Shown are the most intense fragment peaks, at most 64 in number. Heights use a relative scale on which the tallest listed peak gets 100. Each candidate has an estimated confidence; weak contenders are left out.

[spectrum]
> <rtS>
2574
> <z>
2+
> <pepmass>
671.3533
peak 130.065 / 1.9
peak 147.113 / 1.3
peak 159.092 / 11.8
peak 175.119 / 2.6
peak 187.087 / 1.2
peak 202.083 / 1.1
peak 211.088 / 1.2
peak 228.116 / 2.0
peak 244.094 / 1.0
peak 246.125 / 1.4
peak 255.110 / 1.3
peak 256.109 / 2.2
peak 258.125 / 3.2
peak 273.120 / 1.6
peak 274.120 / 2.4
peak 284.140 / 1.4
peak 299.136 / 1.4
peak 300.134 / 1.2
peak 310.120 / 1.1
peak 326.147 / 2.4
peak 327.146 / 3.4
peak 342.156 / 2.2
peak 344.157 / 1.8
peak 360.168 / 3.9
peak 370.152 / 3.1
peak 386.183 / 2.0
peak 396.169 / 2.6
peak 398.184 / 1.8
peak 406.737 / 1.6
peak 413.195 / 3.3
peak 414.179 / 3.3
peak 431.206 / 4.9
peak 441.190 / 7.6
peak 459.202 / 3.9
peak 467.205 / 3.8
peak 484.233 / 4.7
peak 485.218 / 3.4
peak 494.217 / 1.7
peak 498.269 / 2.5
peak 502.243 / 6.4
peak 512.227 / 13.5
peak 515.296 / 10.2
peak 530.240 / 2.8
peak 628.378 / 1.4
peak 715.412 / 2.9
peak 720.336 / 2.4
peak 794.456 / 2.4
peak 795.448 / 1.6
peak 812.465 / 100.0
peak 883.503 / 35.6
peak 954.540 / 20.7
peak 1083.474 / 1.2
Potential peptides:
1. GGSWAAPSLPSGVR - 99%
Calculated monoisotopic mass: 1340.6837 Da
Explained intensity: 80%
Bonds covered: 8 of 13
Organism: Homo sapiens
Neutral mass: 1340.692 Da
Marked peaks: 159.092 is imm. W | 175.119 is y1 | 202.083 is b3 | 246.125 is int SW-CO | 256.109 is int SW-H2O | 258.125 is int WA | 274.120 is int SW | 370.152 is b4-H2O | 406.737 is y8++ | 431.206 is a5 | 441.190 is b5-H2O | 459.202 is b5 | 498.269 is y5-NH3 | 502.243 is a6 | 512.227 is b6-H2O | 515.296 is y5 | 530.240 is b6 | 628.378 is y6 | 715.412 is y7 | 794.456 is y8-H2O | 812.465 is y8 | 883.503 is y9 | 954.540 is y10

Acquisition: Sample from Homo sapiens. Protease: trypsin. Fragmentation technique: HCD.